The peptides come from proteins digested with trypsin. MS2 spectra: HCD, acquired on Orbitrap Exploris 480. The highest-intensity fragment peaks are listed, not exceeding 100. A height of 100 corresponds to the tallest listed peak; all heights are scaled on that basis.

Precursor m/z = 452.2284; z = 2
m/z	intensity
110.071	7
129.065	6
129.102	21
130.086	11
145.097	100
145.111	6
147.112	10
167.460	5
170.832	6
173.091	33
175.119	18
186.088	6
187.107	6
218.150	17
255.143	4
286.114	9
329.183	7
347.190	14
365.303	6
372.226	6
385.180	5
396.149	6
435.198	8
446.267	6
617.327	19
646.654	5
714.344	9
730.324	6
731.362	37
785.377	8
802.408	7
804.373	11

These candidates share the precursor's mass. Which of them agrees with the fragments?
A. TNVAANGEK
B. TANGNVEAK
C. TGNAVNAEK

B, which is TANGNVEAK. The matched b and y ions number 2 for A, 8 for B and 3 for C.

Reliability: secure
Annotation: 147.112 y(1), 218.150 y(2), 347.190 y(3), 446.267 y(4), 617.327 y(6), 731.362 y(7), 802.408 y(8), 173.091 b(2), 129.102 y(1)-H2O, 130.086 y(1)-NH3, 329.183 y(3)-H2O, 714.344 y(7)-NH3, 785.377 y(8)-NH3, 145.097 a(2), 186.088 AN internal, 286.114 NGN internal, 385.180 NGNV internal